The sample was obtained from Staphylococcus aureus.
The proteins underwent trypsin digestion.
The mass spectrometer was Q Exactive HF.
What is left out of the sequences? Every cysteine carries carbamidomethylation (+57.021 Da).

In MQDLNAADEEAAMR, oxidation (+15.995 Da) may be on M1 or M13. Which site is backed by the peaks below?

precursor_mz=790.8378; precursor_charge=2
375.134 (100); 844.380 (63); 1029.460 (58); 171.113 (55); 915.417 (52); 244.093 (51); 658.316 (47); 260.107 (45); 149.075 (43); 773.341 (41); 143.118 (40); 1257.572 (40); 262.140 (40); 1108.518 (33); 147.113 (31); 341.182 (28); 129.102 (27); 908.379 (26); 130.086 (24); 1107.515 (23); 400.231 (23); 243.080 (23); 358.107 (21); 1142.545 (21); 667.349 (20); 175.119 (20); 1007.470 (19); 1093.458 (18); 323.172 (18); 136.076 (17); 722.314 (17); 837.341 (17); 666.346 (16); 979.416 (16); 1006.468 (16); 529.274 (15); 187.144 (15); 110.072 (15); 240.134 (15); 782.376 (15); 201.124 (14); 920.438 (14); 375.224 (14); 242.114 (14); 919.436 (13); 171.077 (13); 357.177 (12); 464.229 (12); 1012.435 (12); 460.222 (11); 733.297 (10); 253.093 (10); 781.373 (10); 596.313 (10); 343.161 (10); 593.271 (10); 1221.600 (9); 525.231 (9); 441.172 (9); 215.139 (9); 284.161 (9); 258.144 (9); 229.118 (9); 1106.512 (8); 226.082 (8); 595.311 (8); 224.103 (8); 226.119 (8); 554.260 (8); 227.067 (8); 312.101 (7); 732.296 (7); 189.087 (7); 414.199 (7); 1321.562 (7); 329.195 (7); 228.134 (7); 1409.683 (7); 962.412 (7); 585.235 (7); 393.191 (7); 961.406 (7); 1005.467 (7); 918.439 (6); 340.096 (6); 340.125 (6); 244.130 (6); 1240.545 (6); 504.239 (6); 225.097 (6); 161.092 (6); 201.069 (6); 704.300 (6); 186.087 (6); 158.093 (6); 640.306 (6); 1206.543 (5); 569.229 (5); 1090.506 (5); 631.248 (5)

Putting the modification on M13 matches b2+ at 260.107, b3+ at 375.134 and y8+ at 908.379; putting it on M1 does not. M13 bears the modification, and the peptide is MQDLNAADEEAAM[+15.9949]R.

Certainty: 0.99
Peak annotations:
175.12  y1+
393.19  y3+
464.23  y4+
593.27  y5+
722.31  y6+
837.34  y7+
908.38  y8+
979.42  y9+
1093.46  y10+
1206.54  y11+
1321.56  y12+
260.11  b2+
375.13  b3+
158.09  y1-NH3+
329.20  y3-CH4SO+
400.23  y4-CH4SO+
529.27  y5-CH4SO+
658.32  y6-CH4SO+
704.30  y6-H2O+
773.34  y7-CH4SO+
844.38  y8-CH4SO+
915.42  y9-CH4SO+
961.41  y9-H2O+
1029.46  y10-CH4SO+
1142.55  y11-CH4SO+
1257.57  y12-CH4SO+
243.08  b2-NH3+
358.11  b3-NH3+
585.24  b5-NH3+
343.16  int(DLN)
357.18  int(QDL)
414.20  int(DLNA)
962.41  y9-H2O+ M+1
Likely interfering peptide: VASTITSHDAGYLDK/2 at m/z 789.39, with y1+ 147.11, b2+ 171.11, b3+ 258.14, y2+ 262.14, y3+ 375.22, y5+ 595.31, y6+ 666.35, y7+ 781.37, y9+ 1005.47, y10+ 1106.51